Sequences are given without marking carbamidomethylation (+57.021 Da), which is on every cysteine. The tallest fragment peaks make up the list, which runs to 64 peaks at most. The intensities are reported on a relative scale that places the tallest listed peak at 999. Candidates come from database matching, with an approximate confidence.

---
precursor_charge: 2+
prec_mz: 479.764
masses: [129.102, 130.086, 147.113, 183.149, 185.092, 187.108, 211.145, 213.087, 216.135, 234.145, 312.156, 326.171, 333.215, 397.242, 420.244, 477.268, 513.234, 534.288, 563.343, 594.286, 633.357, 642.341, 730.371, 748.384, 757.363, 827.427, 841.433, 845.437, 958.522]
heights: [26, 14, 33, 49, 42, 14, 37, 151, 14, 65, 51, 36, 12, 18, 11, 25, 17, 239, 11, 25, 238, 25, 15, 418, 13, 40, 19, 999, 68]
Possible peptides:
#1 LPDVGGSVSK | 99%
Modifications: none; Formula: C41H71N11O15; Protein: Translation initiation factor eIF2B subunit gamma (LOC113502516, A0A7E5WIE9); Stretches of unproven order: none
Identified fragments:
- y1-H2O+, 129.102
- y1-NH3+, 130.086
- y1+, 147.113
- a2+, 183.149
- int PD-CO, 185.092
- int SV, 187.108
- b2+, 211.145
- int PD, 213.087
- y2-H2O+, 216.135
- y2+, 234.145
- int PDV, 312.156
- b3+, 326.171
- y3+, 333.215
- y4+, 420.244
- y5+, 477.268
- int PDVGGS, 513.234
- y6+, 534.288
- y7+, 633.357
- y8-H2O+, 730.371
- y8+, 748.384
- y9-H2O+, 827.427
- y9+, 845.437
- p+, 958.522

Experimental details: The study covers Spodoptera frugiperda and Trichoplusia ni. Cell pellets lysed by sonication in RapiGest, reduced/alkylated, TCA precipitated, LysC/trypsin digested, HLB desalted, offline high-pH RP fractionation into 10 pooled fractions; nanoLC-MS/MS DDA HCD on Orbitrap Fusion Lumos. Sample conditions: strain: High Five; material: cells; extract: tryptic peptides, high pH reversed-phase prefractionated; method: MaxQuant Andromeda peak list, HCD FTMS. Protease for the digest: trypsin. Fragment m/z values are singly charged equivalents where a charge could be assigned, and as recorded otherwise.